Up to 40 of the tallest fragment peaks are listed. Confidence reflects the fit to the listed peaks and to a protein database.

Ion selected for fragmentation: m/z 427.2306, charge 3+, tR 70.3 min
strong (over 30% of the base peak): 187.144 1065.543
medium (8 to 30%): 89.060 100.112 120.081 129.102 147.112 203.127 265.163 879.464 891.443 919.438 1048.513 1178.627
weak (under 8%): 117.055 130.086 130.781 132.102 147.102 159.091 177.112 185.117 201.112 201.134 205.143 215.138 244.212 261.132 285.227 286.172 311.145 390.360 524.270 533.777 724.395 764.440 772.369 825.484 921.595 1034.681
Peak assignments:
imm. F 120.081
y1-H2O 129.102
y1-NH3 130.086
y1 147.112
imm. W 159.091
a2 187.144
b2 215.138
y9-H2O++ 524.270
y7 764.440
y8 879.464
y9-NH3 1048.513
y9 1065.543
y10 1178.627
Proposed peptides:
  TLWDRIGGSFK 99%
Formula: C59H90N16O16
Calculated monoisotopic mass: 1278.6721 Da
Protein: Lathosterol oxidase (SC5D, O75845)

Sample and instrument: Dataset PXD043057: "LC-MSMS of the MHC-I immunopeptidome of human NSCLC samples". organism=Homo sapiens. Recorded for this sample: material: lung tumor tissue; clinical group: non-small cell lung carcinoma; extract: MHC class I immunoprecipitation (W6/32), eluted peptides. Enzyme: none (no digestion step). MS used: orbitrap.